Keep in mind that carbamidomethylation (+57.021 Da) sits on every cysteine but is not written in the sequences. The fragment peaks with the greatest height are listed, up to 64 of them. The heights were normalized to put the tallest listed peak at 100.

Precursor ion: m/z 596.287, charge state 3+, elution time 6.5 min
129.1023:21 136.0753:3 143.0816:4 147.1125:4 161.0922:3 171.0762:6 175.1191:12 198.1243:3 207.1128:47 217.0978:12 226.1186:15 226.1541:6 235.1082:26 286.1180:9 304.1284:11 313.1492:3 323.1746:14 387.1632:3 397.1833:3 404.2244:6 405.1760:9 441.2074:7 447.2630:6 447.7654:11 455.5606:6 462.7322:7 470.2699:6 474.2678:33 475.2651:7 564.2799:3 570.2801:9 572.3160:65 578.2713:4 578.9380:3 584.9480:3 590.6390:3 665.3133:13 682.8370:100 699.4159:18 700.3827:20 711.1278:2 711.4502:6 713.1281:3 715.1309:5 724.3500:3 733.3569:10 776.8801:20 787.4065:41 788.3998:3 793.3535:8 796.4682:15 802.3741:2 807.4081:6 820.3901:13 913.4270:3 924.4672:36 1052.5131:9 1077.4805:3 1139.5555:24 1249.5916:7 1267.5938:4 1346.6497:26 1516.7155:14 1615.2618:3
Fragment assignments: 175.1191 [y(1)], 404.2244 [y(4)], 475.2651 [y(5)], 572.3160 [y(6)], 700.3827 [y(7)], 787.4065 [y(8)], 924.4672 [y(9)], 462.7322 [y(9)^2], 1052.5131 [y(10)], 1139.5555 [y(11)], 570.2801 [y(11)^2], 682.8370 [y(13)^2], 733.3569 [y(14)^2], 776.8801 [y(15)^2], 820.3901 [y(16)^2], 235.1082 [b(2)], 1249.5916 [y(12)-H2O], 1346.6497 [y(13)-H2O], 724.3500 [y(14)-H2O^2], 217.0978 [b(2)-H2O], 304.1284 [b(3)-H2O], 405.1760 [b(4)-H2O], 207.1128 [a(2)], 143.0816 [AA internal], 198.1243 [PQ-CO internal], 226.1186 [PQ internal], 313.1492 [PQS internal], 441.2074 [PQSQ internal], 578.2713 [PQSQH internal]
Matches: {"FSSTPQSQHSQPASAAR": "almost certain"}
Chemical formula: C74H115N25O27 | Cleavages seen: 13 of 16 | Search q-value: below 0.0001 | From protein: EDC4-like protein pdc1 beta-propeller domain-containing protein (SMACR_04128, A0A8S8ZG54) | Location: 292-308 | Organism: Sordaria macrospora

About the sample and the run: The biological material was derived from Sordaria macrospora. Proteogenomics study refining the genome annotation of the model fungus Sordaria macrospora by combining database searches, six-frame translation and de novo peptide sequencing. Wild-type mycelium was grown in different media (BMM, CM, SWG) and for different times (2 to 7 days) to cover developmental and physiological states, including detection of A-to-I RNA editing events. Conditions of this sample: strain: R19027 (wild type); genotype: wild type; genome: PRJNA391581; material: mycelium; time: 7 days; medium: BMM liquid medium; method: trypsin digestion, pH 8. Proteolysis was carried out with trypsin.